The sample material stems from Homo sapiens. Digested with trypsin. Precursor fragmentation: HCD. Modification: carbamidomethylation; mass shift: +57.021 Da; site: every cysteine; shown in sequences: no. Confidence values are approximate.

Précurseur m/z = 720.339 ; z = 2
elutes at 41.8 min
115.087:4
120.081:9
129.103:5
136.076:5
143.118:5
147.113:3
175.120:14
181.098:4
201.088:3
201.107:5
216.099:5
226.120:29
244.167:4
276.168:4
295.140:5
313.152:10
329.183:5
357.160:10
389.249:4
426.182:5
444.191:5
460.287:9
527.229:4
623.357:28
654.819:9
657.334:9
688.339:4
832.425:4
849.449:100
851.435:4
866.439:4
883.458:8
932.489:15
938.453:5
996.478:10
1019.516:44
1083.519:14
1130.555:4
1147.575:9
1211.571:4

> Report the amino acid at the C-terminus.
R, that is, arginine.

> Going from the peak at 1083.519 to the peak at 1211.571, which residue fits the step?
Delta = 128.052; match: glutamine (Q) (residue mass 128.059).

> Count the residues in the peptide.
A total of 12 residues.

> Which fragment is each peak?
136.076: imm Y, 175.120: y1+, 201.107: a2+, 216.099: internal-QS, 226.120: internal-PQ, 276.168: y2+, 295.140: internal-PQS-H2O, 313.152: internal-PQS, 357.160: b3+, 389.249: y3+, 426.182: b4-H2O+, 444.191: b4+, 460.287: y4+, 527.229: b5-CH4SO+, 623.357: y5+, 654.819: y11++, 688.339: prec-CH4SO++, 832.425: y7-NH3+, 849.449: y7+, 932.489: y8-CH4SO+, 996.478: y8+, 1019.516: y9-CH4SO+, 1083.519: y9+, 1147.575: y10-CH4SO+, 1211.571: y10+

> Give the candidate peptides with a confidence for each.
{"MPQSM(+15.99)PEYALTR": 0.99}

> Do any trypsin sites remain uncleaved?
The peptide contains none.

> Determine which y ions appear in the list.
y1, y2, y3, y4, y5, y7, y8, y9, y10 and y11.

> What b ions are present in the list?
b3 and b4.